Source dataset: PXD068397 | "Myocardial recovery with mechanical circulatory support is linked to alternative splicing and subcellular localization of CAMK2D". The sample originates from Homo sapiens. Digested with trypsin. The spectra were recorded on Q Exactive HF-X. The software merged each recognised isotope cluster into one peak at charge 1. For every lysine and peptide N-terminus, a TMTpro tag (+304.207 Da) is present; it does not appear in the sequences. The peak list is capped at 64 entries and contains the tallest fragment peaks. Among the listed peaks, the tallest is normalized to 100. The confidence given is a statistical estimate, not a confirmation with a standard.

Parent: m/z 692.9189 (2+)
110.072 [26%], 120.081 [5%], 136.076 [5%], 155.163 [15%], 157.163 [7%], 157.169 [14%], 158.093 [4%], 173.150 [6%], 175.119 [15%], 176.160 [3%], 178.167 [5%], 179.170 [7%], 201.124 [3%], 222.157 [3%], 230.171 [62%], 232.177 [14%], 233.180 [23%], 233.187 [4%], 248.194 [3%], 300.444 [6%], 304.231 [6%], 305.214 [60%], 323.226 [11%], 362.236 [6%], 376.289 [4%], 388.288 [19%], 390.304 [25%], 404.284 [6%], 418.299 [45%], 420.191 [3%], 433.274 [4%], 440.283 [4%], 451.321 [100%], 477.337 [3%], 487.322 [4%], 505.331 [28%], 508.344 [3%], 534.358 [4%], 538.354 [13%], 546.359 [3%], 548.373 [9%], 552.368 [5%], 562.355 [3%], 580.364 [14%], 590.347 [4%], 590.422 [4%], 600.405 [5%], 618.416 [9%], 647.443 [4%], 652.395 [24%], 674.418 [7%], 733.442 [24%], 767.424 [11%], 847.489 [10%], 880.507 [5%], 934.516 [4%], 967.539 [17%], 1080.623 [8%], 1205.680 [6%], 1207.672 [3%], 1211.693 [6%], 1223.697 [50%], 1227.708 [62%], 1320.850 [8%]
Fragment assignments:
y1 +K	451.321
y2 +S	538.354
y3 +N	652.395
y4 +D	767.424
y5 +I	880.507
y6 +S	967.539
b1 +L	418.299
b2 +S	505.331
b3 +I	618.416
b4 +D	733.442
b5 +N	847.489
b6 +S	934.516
b2-H2O	487.322
b3-H2O	600.405
a1	390.304
a2	477.337
a3	590.422
tag ion	305.214
Best match: LSIDNSK
Reliability: 0.99
PTMs: only the fixed ones
Formula: C48[13C]14H107N11[15N]4O19
Theoretical neutral mass: 1383.8219 Da
Precursor error: +1.0 ppm
Backbone bonds with an ion: 6 of 6
Source protein: Titin (TTN, Q8WZ42)
Position in protein: 15681-15687
Species: Homo sapiens
Stretches of unproven order: none